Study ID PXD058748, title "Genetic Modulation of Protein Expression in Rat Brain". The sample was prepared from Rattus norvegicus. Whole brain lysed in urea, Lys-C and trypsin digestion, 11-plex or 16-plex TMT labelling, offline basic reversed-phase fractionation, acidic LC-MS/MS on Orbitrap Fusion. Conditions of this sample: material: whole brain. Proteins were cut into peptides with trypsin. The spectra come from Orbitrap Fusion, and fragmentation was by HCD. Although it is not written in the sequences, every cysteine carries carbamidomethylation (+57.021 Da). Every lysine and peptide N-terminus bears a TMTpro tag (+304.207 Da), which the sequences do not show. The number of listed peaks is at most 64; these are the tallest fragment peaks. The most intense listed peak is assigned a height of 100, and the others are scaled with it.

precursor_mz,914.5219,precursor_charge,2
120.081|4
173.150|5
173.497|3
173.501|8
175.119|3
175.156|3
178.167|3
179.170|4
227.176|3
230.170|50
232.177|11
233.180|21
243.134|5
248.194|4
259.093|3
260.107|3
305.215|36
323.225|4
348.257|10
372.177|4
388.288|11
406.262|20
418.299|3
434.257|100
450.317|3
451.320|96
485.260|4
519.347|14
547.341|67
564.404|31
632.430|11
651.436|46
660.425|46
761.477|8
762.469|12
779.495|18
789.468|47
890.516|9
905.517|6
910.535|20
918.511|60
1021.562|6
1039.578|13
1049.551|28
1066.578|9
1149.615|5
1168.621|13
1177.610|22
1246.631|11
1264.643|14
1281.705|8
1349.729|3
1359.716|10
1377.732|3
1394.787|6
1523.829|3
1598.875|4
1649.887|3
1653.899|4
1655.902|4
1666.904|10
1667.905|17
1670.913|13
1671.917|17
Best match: ELLEEMQSLK, probability 99%
Molecular formula: C68[13C]14H140N14[15N]4O25S; Theoretical neutral mass: 1827.0309 Da; Precursor error: -0.9 ppm; Explained intensity: 78%; Observed mass: 1827.029 Da; Residues the ladder does not order: none
Explained peaks:
120.081|4 [n/a]
173.150|5 [n/a]
173.497|3 [n/a]
173.501|8 [n/a]
175.119|3 [n/a]
175.156|3 [n/a]
178.167|3 [n/a]
179.170|4 [n/a]
227.176|3 [int. LL]
230.170|50 [n/a]
232.177|11 [n/a]
233.180|21 [n/a]
243.134|5 [int. LE]
248.194|4 [n/a]
259.093|3 [int. EE]
260.107|3 [int. MQ]
305.215|36 [intact tag]
323.225|4 [n/a]
348.257|10 [n/a]
372.177|4 [int. LEE]
388.288|11 [n/a]
406.262|20 [a_1]
418.299|3 [n/a]
434.257|100 [b_1]
450.317|3 [n/a]
451.320|96 [y_1]
485.260|4 [int. LLEE]
519.347|14 [a_2]
547.341|67 [b_2]
564.404|31 [y_2]
632.430|11 [a_3]
651.436|46 [y_3]
660.425|46 [b_3]
761.477|8 [y_4-H2O]
762.469|12 [y_4-NH3]
779.495|18 [y_4]
789.468|47 [b_4]
890.516|9 [a_5]
905.517|6 [prec-H2O^2+]
910.535|20 [y_5]
918.511|60 [b_5]
1021.562|6 [y_6-H2O]
1039.578|13 [y_6]
1049.551|28 [b_6]
1066.578|9 [n/a]
1149.615|5 [a_7]
1168.621|13 [y_7]
1177.610|22 [b_7]
1246.631|11 [b_8-H2O]
1264.643|14 [b_8]
1281.705|8 [y_8]
1349.729|3 [a_9]
1359.716|10 [b_9-H2O]
1377.732|3 [b_9]
1394.787|6 [y_9]
1523.829|3 [n/a]
1598.875|4 [n/a]
1649.887|3 [n/a]
1653.899|4 [n/a]
1655.902|4 [n/a]
1666.904|10 [n/a]
1667.905|17 [n/a]
1670.913|13 [n/a]
1671.917|17 [n/a]